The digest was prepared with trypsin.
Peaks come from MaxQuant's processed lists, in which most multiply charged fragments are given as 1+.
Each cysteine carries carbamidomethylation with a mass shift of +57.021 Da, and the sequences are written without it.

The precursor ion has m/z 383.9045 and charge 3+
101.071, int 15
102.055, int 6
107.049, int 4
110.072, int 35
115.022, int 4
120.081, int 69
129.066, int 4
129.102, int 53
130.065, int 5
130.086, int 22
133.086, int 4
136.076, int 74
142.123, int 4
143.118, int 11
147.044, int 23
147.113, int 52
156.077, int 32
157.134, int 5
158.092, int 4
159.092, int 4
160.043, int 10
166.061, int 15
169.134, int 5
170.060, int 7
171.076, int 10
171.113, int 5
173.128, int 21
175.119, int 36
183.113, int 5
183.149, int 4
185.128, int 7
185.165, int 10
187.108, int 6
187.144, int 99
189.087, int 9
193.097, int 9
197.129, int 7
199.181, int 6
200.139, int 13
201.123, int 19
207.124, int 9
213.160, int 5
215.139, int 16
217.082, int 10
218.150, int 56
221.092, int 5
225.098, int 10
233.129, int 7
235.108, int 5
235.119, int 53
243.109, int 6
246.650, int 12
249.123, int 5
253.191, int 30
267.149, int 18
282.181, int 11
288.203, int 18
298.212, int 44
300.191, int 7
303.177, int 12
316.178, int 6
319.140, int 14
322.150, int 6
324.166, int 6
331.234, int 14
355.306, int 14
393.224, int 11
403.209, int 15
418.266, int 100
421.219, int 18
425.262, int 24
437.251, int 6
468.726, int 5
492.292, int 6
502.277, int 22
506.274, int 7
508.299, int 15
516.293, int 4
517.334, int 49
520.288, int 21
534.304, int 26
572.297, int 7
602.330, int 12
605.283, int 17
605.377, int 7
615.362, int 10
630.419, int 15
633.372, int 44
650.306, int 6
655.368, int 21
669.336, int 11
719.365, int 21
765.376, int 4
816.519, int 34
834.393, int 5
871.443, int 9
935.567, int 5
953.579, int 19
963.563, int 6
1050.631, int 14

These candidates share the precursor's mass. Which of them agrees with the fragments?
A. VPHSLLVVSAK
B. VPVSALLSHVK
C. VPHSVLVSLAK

Answer: C (VPHSVLVSLAK).

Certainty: 99%
Marked peaks:
ion	m/z
imm(H)	110.072
y1-H2O	129.102
y1-NH3	130.086
y1	147.113
a2	169.134
b2	197.129
y2-H2O	200.139
y2-NH3	201.123
y2	218.150
internal SVL-H2O	282.181
internal SVL	300.191
b3-H2O	316.178
internal PHS	322.150
internal HSV	324.166
y3	331.234
a4	393.224
b4-H2O	403.209
y4	418.266
b4	421.219
internal HSVL	437.251
a5	492.292
b5-H2O	502.277
y5	517.334
b5	520.288
internal PHSVL	534.304
a6	605.377
b6-H2O	615.362
y6	630.419
b6	633.372
y8	816.519
y9-H2O	935.567
y9	953.579
y10	1050.631